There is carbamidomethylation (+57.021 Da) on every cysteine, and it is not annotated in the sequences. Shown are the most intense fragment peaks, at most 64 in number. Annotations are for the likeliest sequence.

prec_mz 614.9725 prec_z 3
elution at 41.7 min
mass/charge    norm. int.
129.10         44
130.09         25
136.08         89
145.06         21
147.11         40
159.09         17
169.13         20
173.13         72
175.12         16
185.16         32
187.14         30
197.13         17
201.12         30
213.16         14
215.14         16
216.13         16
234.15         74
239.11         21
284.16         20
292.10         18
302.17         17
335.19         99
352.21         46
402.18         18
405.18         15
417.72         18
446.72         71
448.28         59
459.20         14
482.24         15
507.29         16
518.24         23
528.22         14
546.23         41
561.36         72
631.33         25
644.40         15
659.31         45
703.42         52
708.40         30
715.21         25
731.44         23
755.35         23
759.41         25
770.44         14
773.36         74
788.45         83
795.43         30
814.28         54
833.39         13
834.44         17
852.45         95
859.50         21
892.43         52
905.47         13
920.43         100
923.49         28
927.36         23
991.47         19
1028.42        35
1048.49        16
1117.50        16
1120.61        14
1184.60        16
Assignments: 129.10 = y1-H2O; 130.09 = y1-NH3; 136.08 = imm(Y); 145.06 = b2; 147.11 = y1; 187.14 = internal-LT-CO; 197.13 = internal-LT-H2O; 215.14 = internal-LT; 216.13 = y2-H2O; 234.15 = y2; 239.11 = internal-TH; 284.16 = internal-LTS-H2O; 292.10 = internal-GSM[Oxidation]; 302.17 = internal-LTS; 335.19 = y3; 402.18 = internal-YTH; 405.18 = internal-GSM[Oxidation]L; 417.72 = y8-H2O++; 448.28 = y4; 459.20 = internal-GYTH; 518.24 = a5; 528.22 = b5-H2O; 546.23 = b5; 561.36 = y5; 644.40 = y6-CH4SO; 659.31 = b6; 708.40 = y6; 755.35 = b8-H2O; 773.36 = b8; 788.45 = y8-CH4SO; 795.43 = y7; 834.44 = y8-H2O; 852.45 = y8; 892.43 = a9; 905.47 = y9-H2O; 920.43 = b9; 923.49 = y9; 991.47 = b10; 1048.49 = b11; 1117.50 = b12-H2O; 1120.61 = y12-CH4SO; 1184.60 = y12
Plausible peptides:
1) SGYTHIGGFAGSM[Oxidation]LLTSK 99%
PTMs: oxidation on M13
Chemical formula: C81H127N21O26S
Matched intensity: 70%
Bonds covered: 13 of 17
From protein: VWFA domain-containing protein (FUG_LOCUS580742, A0A2H3HRR0)
Organism: Gibberella zeae
Neutral mass: 1841.896 Da
Order not shown by the fragments: S1-G2, Y3-H5

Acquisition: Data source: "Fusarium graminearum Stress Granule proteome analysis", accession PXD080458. Origin (species): Fusarium graminearum. Sample conditions: extract: stress granule-enriched fraction. Proteolytic enzyme: trypsin. Data were collected on Q Exactive.